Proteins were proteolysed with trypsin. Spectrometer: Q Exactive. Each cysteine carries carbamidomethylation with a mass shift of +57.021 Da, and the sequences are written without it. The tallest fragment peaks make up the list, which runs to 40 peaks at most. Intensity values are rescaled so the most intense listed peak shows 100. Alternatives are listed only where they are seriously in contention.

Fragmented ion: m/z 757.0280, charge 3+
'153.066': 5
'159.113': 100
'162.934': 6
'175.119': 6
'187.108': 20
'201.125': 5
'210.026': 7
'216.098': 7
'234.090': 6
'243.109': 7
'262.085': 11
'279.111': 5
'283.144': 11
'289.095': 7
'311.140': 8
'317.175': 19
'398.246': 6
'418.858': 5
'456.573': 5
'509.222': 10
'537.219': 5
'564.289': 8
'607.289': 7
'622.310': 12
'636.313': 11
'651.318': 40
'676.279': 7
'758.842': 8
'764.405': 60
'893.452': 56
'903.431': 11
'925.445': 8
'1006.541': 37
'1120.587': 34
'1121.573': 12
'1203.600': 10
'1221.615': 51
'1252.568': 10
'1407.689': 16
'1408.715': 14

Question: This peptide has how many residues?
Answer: 19 residues.

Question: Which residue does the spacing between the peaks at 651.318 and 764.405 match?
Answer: The spacing of 113.087 matches leucine or isoleucine (L/I), whose residue mass is 113.084.

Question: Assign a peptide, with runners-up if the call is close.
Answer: SVTCQGTQWTNLELSCTRK
P(correct): 0.99

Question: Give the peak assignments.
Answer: 159.113 is a2 | 187.108 is b2 | 216.098 is int TN | 234.090 is int TC-CO | 262.085 is int TC | 289.095 is int CQ | 564.289 is y4 | 651.318 is y5 | 764.405 is y6 | 893.452 is y7 | 1006.541 is y8 | 1120.587 is y9 | 1203.600 is y10-H2O | 1221.615 is y10 | 1407.689 is y11

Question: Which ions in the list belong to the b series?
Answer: b2.